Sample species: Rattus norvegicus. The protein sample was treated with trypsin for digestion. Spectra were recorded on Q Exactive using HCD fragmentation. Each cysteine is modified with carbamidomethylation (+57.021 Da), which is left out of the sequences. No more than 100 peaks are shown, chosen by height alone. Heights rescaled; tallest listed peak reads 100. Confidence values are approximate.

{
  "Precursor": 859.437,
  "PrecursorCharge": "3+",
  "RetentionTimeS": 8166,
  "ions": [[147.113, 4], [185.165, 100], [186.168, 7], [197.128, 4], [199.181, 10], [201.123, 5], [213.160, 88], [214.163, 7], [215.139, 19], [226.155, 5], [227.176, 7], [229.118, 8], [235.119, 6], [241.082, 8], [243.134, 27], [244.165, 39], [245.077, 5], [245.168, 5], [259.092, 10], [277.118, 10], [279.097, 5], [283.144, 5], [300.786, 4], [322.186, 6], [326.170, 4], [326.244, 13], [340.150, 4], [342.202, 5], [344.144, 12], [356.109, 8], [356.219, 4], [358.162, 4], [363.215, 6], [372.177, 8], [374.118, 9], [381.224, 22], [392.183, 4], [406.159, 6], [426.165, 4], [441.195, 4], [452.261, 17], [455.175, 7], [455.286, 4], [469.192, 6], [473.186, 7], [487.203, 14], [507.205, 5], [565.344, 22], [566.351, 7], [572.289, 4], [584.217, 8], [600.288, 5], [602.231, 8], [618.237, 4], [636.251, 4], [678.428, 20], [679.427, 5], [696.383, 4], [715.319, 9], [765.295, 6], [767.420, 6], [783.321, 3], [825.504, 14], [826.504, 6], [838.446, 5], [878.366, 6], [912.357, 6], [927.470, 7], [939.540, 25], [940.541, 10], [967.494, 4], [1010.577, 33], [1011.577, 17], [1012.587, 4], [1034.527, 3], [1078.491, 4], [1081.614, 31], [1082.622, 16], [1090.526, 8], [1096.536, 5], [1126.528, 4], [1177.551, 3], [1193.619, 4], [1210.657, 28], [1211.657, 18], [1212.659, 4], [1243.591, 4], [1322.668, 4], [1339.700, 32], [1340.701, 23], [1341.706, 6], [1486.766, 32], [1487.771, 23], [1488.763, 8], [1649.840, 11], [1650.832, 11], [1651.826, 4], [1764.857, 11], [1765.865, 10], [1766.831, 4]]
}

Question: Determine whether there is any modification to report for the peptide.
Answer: No modification to report.

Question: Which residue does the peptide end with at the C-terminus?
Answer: That is lysine (K).

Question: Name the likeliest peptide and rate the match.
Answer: VLLEEDLDYFEEAANFLLAHPK [0.99]

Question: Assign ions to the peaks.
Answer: a2 = 185.165 | b2 = 213.160 | y2 = 244.165 | y9 = 1010.577 | y13 = 1486.766 | y12 = 1339.700 | y10 = 1081.614 | y11 = 1210.657 | int(LE) = 243.134 | y8 = 939.540 | y13 13C = 1487.771 | y12 13C = 1340.701 | y3 = 381.224 | y5 = 565.344 | y6 = 678.428 | int(LE-CO) = 215.139 | y11 13C = 1211.657 | y4 = 452.261 | y9 13C = 1011.577 | y10 13C = 1082.622 | y7 = 825.504 | int(LEED) = 487.203 | b3 = 326.244 | int(DLD) = 344.144 | y14 = 1649.840 | y15 = 1764.857 | y14 13C = 1650.832 | int(LL-CO) = 199.181 | int(EE) = 259.092 | y8 13C = 940.541 | int(FE) = 277.118 | y15 13C = 1765.865 | int(EED) = 374.118 | b9 = 1090.526 | y13 13C2 = 1488.763 | int(EE-H2O) = 241.082 | int(LEE) = 372.177 | int(EED-H2O) = 356.109 | int(DL) = 229.118 | b8 = 927.470 | b2 13C = 214.163 | a2 13C = 186.168 | int(LL) = 227.176 | int(EDLD) = 473.186 | y5 13C = 566.351 | y12 13C2 = 1341.706 | y7 13C = 826.504 | int(LAH) = 322.186 | y3-H2O = 363.215 | int(FEE) = 406.159 | int(HP) = 235.119 | int(DY) = 279.097 | y6 13C = 679.427 | int(DLDY) = 507.205 | y2-H2O = 226.155 | y2 13C = 245.168 | int(DL-CO) = 201.123 | int(ED) = 245.077 | y12-NH3 = 1322.668 | int(EDL-H2O) = 340.150 | y14 13C2 = 1651.826 | int(EDL) = 358.162 | y11 13C2 = 1212.659 | y1 = 147.113 | b4 = 455.286 | int(DYF) = 426.165 | y9 13C2 = 1012.587 | int(LLE) = 356.219 | int(LDY) = 392.183

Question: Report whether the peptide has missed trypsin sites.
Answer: Count: 0.

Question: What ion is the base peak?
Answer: m/z 185.165 is identified as a2, representing the first 2 residues (VL), charge 1+, minus CO.

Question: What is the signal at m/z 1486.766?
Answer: m/z 1486.766 = y13; the last 13 residues (FEEAANFLLAHPK), charge 1+.